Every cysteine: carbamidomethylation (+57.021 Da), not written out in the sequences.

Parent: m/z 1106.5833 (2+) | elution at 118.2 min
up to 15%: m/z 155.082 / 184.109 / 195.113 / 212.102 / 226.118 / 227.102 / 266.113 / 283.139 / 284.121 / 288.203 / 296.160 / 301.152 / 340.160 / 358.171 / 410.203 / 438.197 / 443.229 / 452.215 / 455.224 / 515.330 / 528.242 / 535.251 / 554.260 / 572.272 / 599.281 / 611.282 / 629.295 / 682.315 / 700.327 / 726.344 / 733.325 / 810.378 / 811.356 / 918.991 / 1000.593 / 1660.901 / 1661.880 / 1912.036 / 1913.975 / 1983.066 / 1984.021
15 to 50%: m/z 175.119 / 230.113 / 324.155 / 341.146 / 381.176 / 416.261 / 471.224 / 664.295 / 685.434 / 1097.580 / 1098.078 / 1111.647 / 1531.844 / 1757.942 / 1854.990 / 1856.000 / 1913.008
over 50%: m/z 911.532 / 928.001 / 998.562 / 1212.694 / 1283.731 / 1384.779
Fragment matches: y1+ +R 175.119, y2+ +L 288.203, y3+ +Q 416.261, y4+ +V 515.330, y6+ +GL 685.434, y8+ +PE 911.532, y9+ +S 998.562, y10+ +L 1111.647, y11+ +T 1212.694, y12+ +A 1283.731, y13+ +T 1384.779, y14+ +F 1531.844, y15+ +E 1660.901, y16+ +P 1757.942, y17+ +P 1854.990, y17++ 928.001, y19+ +AG 1983.066, b2+ +QT 230.113, b3+ +A 301.152, b4+ +G 358.171, b5+ +P 455.224, y17-H2O++ 918.991, b2-H2O+ 212.102, b3-H2O+ 283.139, b3-NH3+ 284.121, b4-H2O+ 340.160, b4-NH3+ 341.146, b5-NH3+ 438.197, b6-NH3+ 535.251, b7-NH3+ 664.295, b8-H2O+ 810.378, b8-NH3+ 811.356, precursor-H2O++ 1097.580, precursor-NH3++ 1098.078, internal GP 155.082, internal PP 195.113, internal AGP 226.118, internal PE 227.102, internal PPE 324.155, internal GPPE 381.176, internal PPEF 471.224, internal PPEFT 572.272, y17+ iso1 1856.000
Rank 1: QTAGPPEFTATLSPEGLVQLR (0.99)
Molecular formula: C98H158N26O32; Intensity explained: 85%; Backbone bonds with an ion: 17 of 20; Protein: OmpA domain protein (SPO3631, Q5LMD3); Position in protein: 348-368; Protein's organism: Ruegeria pomeroyi; Neutral mass: 2211.152 Da

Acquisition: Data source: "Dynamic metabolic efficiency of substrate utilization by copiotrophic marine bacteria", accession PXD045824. Species in the dataset: Alteromonas macleodii and Ruegeria pomeroyi DSS-3. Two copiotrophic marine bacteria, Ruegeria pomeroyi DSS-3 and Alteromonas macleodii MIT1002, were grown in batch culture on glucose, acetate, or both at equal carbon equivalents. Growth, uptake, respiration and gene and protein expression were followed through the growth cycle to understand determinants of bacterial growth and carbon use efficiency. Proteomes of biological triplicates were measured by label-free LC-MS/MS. Recorded for this sample: strain: DSS-3; material: cells; medium: acetate. Digestion protease: trypsin. The instrument used was Orbitrap Fusion.